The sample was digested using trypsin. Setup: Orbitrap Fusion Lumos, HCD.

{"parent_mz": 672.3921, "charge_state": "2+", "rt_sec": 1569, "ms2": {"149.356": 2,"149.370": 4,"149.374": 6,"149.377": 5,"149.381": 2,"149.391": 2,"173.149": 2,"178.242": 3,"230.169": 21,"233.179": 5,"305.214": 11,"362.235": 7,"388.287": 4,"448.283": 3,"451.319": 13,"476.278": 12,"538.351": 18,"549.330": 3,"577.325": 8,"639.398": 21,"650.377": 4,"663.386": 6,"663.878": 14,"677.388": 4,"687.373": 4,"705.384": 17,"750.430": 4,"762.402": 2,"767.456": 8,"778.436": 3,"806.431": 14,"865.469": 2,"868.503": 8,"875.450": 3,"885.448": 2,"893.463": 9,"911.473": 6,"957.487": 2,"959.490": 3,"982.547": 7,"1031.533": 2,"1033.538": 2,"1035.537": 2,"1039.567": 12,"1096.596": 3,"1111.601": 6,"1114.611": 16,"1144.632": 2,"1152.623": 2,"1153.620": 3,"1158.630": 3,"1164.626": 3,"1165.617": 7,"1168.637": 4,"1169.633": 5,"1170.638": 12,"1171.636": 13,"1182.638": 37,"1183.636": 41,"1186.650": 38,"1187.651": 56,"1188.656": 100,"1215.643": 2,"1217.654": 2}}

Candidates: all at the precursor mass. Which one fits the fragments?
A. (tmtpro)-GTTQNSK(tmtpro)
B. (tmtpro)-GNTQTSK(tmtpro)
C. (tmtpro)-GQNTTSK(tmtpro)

B, i.e. (tmtpro)-GNTQTSK(tmtpro). Matched b and y ions stand at 6 for A, 12 for B and 8 for C.

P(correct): 0.99
Peak labels: 305.214 is tag ion, 362.235 is b1, 448.283 is a2, 451.319 is y1, 476.278 is b2, 538.351 is y2, 549.330 is a3, 577.325 is b3, 639.398 is y3, 663.386 is precursor-H2O++, 663.878 is precursor-NH3++, 677.388 is a4, 687.373 is b4-H2O, 705.384 is b4, 750.430 is y4-NH3, 767.456 is y4, 778.436 is a5, 806.431 is b5, 865.469 is a6, 868.503 is y5, 875.450 is b6-H2O, 893.463 is b6, 982.547 is y6